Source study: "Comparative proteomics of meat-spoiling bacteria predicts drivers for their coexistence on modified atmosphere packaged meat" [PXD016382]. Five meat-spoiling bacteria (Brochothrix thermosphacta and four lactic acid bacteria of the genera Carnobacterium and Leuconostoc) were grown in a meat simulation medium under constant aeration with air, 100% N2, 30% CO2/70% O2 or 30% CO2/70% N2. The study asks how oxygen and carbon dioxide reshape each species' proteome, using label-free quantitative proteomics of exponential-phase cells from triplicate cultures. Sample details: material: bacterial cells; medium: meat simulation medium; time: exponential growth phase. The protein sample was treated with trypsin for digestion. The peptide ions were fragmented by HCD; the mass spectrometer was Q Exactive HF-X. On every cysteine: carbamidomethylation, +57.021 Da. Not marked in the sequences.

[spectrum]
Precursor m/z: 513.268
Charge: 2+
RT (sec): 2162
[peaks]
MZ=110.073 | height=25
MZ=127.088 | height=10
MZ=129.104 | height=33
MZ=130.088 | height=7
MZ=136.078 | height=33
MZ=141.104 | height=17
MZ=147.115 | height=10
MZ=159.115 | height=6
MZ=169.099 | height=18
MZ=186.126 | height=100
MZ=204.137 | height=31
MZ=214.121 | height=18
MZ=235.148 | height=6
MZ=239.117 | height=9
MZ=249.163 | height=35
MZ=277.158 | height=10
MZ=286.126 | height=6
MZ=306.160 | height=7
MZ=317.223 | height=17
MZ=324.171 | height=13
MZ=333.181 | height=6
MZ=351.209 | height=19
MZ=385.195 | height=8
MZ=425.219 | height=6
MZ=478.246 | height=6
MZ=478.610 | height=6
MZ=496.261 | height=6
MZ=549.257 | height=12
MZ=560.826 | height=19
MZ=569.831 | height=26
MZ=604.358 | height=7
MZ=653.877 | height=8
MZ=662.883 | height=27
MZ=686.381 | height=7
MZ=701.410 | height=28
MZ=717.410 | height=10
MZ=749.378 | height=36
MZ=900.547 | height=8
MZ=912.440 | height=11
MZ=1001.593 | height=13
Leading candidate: IYSITDEGK
Conf.: 99%
Could also be: none in contention
Mods: none | Molecular formula: C45H72N10O17 | Calculated mass: 1024.5077 Da | Bonds covered: 6 of 8 | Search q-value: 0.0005 | Observed mass: 1024.521 Da | Order taken from the database: S3-I4, T5-D6
Peak identities: {"129.10": "y1-H2O", "130.09": "y1-NH3", "136.08": "imm Y", "147.12": "y1", "186.13": "y2-H2O", "204.14": "y2", "249.16": "a2", "277.16": "b2", "333.18": "y3", "549.26": "y5", "749.38": "y7", "912.44": "y8"}